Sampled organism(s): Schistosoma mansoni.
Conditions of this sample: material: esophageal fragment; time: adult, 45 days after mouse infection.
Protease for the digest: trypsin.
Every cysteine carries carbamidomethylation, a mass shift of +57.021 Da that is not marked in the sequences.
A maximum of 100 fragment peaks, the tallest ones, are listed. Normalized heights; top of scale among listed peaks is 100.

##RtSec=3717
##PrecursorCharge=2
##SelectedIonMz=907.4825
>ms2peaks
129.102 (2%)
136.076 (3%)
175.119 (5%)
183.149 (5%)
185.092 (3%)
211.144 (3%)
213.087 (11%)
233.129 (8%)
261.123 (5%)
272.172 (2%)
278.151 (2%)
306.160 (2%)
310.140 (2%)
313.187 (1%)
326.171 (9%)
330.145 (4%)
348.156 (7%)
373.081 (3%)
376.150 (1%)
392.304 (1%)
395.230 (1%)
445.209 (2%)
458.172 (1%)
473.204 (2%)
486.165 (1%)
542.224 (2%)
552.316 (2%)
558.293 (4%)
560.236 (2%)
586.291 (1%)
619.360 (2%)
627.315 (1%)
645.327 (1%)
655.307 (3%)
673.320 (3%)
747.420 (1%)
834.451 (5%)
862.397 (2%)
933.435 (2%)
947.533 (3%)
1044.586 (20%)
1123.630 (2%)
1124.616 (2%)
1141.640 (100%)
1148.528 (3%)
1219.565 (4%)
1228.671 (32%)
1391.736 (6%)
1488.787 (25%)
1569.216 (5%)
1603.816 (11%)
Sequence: LPDPYSPPLSQTLVMR
Confidence in the match: high, 99%
Close rivals: none close
Modified residues: none | Chemical formula: C82H132N20O24S | Calculated mass: 1812.9444 Da | Mass error: +3.3 ppm | Backbone bonds with an ion: 12 of 15 | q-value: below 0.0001
Peak identities:
* 136.076 = imm. Y
* 175.119 = y1
* 183.149 = a2
* 185.092 = internal SP
* 211.144 = b2
* 213.087 = internal PD
* 233.129 = internal PY-CO
* 261.123 = internal PY
* 306.160 = y2
* 310.140 = internal PDP
* 326.171 = b3
* 330.145 = internal PYS-H2O
* 348.156 = internal PYS
* 376.150 = internal DPY
* 395.230 = internal SPPL
* 445.209 = internal PYSP
* 473.204 = internal PDPY
* 558.293 = a5
* 560.236 = internal PDPYS
* 586.291 = b5
* 619.360 = y5
* 645.327 = a6
* 655.307 = b6-H2O
* 673.320 = b6
* 747.420 = y6
* 834.451 = y7
* 947.533 = y8
* 1044.586 = y9
* 1123.630 = y10-H2O
* 1124.616 = y10-NH3
* 1141.640 = y10
* 1228.671 = y11
* 1391.736 = y12
* 1488.787 = y13
* 1603.816 = y14